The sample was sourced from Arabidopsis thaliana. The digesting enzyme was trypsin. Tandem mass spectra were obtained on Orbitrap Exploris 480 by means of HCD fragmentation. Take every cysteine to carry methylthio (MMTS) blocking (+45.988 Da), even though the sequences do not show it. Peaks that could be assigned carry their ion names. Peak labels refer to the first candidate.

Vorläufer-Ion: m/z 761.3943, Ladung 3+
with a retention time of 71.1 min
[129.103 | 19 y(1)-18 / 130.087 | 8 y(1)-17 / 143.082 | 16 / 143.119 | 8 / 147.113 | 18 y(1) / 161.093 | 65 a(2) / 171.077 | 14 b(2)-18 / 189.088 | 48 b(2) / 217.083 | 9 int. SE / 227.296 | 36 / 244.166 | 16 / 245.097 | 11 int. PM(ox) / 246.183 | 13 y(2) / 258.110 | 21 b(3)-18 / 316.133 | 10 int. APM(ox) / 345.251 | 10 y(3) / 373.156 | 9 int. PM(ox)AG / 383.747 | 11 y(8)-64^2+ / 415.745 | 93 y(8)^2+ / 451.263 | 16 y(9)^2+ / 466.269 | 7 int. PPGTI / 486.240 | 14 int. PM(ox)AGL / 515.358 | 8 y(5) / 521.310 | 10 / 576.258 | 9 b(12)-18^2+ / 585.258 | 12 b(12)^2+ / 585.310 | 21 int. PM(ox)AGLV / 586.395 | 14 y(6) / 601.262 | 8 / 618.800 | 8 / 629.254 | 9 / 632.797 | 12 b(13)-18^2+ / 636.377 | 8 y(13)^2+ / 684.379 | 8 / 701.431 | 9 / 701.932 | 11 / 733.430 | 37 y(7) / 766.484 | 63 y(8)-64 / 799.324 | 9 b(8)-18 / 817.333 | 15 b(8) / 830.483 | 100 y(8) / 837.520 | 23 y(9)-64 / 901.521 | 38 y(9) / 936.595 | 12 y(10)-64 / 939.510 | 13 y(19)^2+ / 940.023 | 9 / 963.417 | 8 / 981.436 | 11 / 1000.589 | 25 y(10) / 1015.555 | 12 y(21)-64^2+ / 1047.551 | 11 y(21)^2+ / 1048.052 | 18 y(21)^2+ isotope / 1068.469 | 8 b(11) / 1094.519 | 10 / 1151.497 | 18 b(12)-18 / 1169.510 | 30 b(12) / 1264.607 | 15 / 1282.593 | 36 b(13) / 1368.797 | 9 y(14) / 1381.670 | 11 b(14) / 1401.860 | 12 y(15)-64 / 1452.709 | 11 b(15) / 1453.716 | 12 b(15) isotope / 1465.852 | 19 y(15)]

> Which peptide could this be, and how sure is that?
TSSETSSHPPGTIVAPM(ox)AGLVVK
Match confidence: almost certain
Could also be: none in contention

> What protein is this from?
Methylcrotonoyl-CoA carboxylase subunit alpha, mitochondrial (MCCA, Q42523), residues 655 to 677; the same sequence is also encoded elsewhere (other genes: 2).

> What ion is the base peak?
m/z 830.483, ion y(8), the last 8 residues (PMAGLVVK), charge 1+.

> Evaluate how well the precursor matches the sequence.
Theoretical m/z = 761.3947, thus error = -0.6 ppm.

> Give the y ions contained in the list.
y1, y2, y3, y5, y6, y7, y8, y9, y10, y13, y14, y15, y19 and y21.